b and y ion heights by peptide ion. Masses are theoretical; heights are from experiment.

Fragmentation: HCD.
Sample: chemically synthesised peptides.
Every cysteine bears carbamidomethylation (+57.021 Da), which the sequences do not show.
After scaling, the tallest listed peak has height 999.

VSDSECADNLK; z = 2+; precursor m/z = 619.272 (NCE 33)
picco 147.113: 484 "y1"
picco 187.108: 724 "b2"
picco 260.197: 168 "y2"
picco 302.135: 143 "b3"
picco 360.671: 67 "y6++"
picco 374.240: 254 "y3"
picco 489.267: 340 "y4"
picco 560.304: 410 "y5"
picco 720.334: 999 "y6"
picco 849.377: 339 "y7"
picco 936.409: 581 "y8"
picco 1051.436: 789 "y9"
picco 1138.468: 901 "y10"

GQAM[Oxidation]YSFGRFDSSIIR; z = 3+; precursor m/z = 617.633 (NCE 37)
picco 175.119: 376 "y1"
picco 186.087: 465 "b2"
picco 257.124: 190 "b3"
picco 288.203: 40 "y2"
picco 497.277: 30 "y8++"
picco 525.788: 138 "y9++"
picco 575.351: 369 "y5"
picco 599.322: 262 "y10++"
picco 642.838: 600 "y11++"
picco 690.378: 76 "y6"
picco 724.370: 999 "y12++"
picco 797.888: 148 "y13++"
picco 833.406: 160 "y14++"
picco 837.446: 108 "y7"

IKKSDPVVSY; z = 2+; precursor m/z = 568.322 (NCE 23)
picco 182.081: 176 "y1"
picco 242.186: 71 "b2"
picco 269.113: 999 "y2"
picco 368.182: 146 "y3"
picco 370.281: 24 "b3"
picco 384.734: 76 "b7++"
picco 434.269: 391 "b8++"
picco 457.313: 21 "b4"
picco 477.785: 516 "b9++"
picco 511.779: 73 "y9++"
picco 564.303: 240 "y5"
picco 572.340: 303 "b5"
picco 669.393: 9 "b6"
picco 679.330: 12 "y6"
picco 766.362: 8 "y7"
picco 768.461: 302 "b7"
picco 867.530: 874 "b8"
picco 894.457: 191 "y8"
picco 954.562: 96 "b9"
picco 1022.552: 25 "y9"